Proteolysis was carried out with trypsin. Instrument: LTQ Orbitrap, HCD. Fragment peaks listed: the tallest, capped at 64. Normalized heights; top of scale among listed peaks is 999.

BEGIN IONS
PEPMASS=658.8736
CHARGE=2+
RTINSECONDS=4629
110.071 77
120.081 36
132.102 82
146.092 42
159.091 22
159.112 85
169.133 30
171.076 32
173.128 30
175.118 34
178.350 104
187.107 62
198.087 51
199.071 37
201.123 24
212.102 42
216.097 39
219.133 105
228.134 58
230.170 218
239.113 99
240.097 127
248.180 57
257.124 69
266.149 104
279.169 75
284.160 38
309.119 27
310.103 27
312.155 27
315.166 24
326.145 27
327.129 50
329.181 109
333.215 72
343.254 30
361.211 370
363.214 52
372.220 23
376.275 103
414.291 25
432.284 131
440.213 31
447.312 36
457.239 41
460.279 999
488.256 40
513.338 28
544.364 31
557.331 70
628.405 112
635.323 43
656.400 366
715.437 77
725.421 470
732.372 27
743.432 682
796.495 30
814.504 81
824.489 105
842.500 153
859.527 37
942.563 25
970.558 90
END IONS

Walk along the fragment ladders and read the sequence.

The 2+ precursor ion, m/z 658.8736, has neutral mass 1315.733 Da.

Starting from a proton (1.007), the b series reads from the N-terminus:
b1 361.211: +360.204 = M with the terminal +229.16
b2 460.279: +99.068 = V
b3 557.331: +97.052 = P
b4 656.400: +99.069 = V
b5 743.432: +87.032 = S
b6 842.500: +99.068 = V
b7 970.558: +128.058 = Q
End of the b ladder to MH+ - H2O: 328.17 = unidentified residues

Partial sequence: (tmt)-MVPVSVQ[328.17 Da].

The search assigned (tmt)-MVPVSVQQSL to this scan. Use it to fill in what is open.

- QSL: calculated 328.175, observed 328.17
Calculated mass 1315.737 Da; observed 1315.733 Da.

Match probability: 99%
Peaks accounted for: {"132.102": "y1", "219.133": "y2", "361.211": "b1", "460.279": "b2", "557.331": "b3", "656.400": "b4", "743.432": "b5", "842.500": "b6", "970.558": "b7", "201.123": "y2-H2O", "329.181": "y3-H2O", "457.239": "y4-H2O", "725.421": "b5-H2O", "824.489": "b6-H2O", "333.215": "a1", "432.284": "a2", "628.405": "a4", "715.437": "a5", "814.504": "a6", "942.563": "a7", "159.112": "VS-CO internal", "187.107": "VS internal", "198.087": "QS-H2O internal", "216.097": "QS internal", "228.134": "VQ internal", "257.124": "QQ internal", "266.149": "PVS-H2O internal", "284.160": "PVS internal", "315.166": "SVQ internal", "230.170": "cleaved tag"}